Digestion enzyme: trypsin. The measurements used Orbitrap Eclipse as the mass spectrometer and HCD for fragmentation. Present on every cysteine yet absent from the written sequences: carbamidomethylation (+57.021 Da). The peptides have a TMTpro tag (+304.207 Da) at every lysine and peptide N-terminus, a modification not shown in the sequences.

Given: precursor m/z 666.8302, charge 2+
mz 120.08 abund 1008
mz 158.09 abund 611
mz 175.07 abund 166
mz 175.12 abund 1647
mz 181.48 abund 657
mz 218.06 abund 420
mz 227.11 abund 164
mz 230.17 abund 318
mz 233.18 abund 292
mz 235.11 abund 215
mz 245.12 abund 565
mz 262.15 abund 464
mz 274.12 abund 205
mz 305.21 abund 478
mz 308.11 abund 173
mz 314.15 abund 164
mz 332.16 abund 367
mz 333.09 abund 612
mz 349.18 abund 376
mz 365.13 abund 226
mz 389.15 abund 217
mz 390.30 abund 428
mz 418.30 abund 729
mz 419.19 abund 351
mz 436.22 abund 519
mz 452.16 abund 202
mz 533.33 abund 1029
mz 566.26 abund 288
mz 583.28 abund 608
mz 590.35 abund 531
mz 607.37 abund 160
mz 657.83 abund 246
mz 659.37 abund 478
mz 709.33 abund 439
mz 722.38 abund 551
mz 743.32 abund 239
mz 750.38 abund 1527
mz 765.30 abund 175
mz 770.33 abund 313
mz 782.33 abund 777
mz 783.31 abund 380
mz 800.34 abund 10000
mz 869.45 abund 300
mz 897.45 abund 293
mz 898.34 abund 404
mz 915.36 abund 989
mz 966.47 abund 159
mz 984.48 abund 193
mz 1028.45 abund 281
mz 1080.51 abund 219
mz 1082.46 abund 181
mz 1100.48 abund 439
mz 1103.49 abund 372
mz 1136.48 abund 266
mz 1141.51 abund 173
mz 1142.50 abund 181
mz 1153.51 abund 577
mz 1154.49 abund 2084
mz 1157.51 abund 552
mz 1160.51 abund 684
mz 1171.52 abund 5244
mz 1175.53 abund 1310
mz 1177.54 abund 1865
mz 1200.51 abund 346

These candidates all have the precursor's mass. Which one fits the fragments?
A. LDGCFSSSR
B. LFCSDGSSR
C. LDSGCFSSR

The answer is LDGCFSSSR, option A. Counting the matched b and y ions gives 14 for A, 6 for B and 8 for C.

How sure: very strong
Matched peaks: 800.34 = y7, 175.12 = y1, 750.38 = b4, 533.33 = b2, 120.08 = F immonium, 915.36 = y8, 782.33 = y7-18, 418.30 = b1, 333.09 = internal DGC, 158.09 = y1-17, 583.28 = y5, 245.12 = y2-17, 722.38 = a4, 590.35 = b3, 436.22 = y4, 305.21 = intact tag, 262.15 = y2, 390.30 = a1, 218.06 = internal GC, 898.34 = y8-17, 783.31 = y7-17, 349.18 = y3, 332.16 = y3-17, 419.19 = y4-17, 869.45 = a5, 897.45 = b5, 566.26 = y5-17, 657.83 = parent-18(2+), 743.32 = y6, 365.13 = internal GCF, 235.11 = internal FS, 452.16 = internal GCFS, 984.48 = b6, 308.11 = internal CF, 175.07 = internal SS, 966.47 = b6-18